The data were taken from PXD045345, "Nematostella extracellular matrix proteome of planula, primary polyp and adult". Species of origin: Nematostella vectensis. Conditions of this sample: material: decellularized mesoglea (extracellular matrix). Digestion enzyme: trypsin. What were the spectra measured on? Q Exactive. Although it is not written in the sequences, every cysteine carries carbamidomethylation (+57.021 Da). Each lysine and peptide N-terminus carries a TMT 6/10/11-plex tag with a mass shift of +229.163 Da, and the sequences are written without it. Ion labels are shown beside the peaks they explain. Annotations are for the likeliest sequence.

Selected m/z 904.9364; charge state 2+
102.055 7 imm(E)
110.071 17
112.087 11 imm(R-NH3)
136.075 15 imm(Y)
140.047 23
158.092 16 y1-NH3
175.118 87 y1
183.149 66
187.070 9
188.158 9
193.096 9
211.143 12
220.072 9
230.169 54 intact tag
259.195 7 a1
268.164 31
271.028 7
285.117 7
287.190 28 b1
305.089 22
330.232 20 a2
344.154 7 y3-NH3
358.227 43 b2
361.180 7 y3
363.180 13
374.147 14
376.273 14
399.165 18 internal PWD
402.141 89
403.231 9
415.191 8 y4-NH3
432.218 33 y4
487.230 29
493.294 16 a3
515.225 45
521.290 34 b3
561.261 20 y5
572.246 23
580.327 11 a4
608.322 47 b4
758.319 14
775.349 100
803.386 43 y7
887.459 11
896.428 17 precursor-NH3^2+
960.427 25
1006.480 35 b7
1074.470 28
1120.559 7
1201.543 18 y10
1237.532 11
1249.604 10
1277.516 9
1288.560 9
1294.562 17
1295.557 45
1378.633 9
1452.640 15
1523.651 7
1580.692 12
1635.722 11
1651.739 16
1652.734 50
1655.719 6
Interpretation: GAYSPWDLEEAGER
Probability: 99%
PTMs: only the fixed ones; Monoisotopic mass: 1807.8580 Da; Error: +0.1 ppm; Explained intensity: 41%; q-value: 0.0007; Source protein: Uncharacterized protein (NEMVEDRAFT_v1g243534, A7S8C3); Position in protein: 158-171; Peptide ends: one end was not made by the enzyme